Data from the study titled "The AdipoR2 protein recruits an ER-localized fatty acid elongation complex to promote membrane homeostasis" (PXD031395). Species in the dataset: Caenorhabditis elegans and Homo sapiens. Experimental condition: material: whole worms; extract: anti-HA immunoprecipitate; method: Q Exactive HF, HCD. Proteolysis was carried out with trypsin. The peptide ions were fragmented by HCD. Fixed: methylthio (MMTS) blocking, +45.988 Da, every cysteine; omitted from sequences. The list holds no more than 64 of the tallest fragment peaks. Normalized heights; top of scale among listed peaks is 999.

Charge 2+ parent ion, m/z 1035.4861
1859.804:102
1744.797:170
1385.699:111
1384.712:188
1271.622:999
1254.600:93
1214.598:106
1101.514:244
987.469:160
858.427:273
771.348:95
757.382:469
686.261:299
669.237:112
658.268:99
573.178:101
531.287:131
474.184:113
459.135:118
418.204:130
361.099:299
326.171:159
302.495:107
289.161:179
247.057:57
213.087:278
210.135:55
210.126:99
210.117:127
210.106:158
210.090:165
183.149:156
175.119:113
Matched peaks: 175.12 is y1, 183.15 is a2, 213.09 is int(PD), 247.06 is int(PC), 289.16 is y2, 326.17 is b3, 361.10 is int(PCN), 418.20 is y3, 459.14 is int(PDPC), 474.18 is int(PCNI), 531.29 is y4, 573.18 is int(PDPCN), 658.27 is a6, 669.24 is b6-NH3, 686.26 is b6, 757.38 is y6, 858.43 is y7, 987.47 is y8, 1101.51 is y9, 1214.60 is y10, 1254.60 is y11-NH3, 1271.62 is y11, 1384.71 is y12, 1744.80 is y15
Rank 1: IPDPCNIGLNETPEIENR [99%]
Elemental formula: C86H140N24O31S2
Bonds covered: 12 of 17
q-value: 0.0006
From protein: ATP synthase subunit d, mitochondrial (atp-5, Q17763)
Protein's organism: Caenorhabditis elegans
Neutral mass: 2068.958 Da
Order not fixed by the main ion series: I1-D3, P4-N6, P13-E14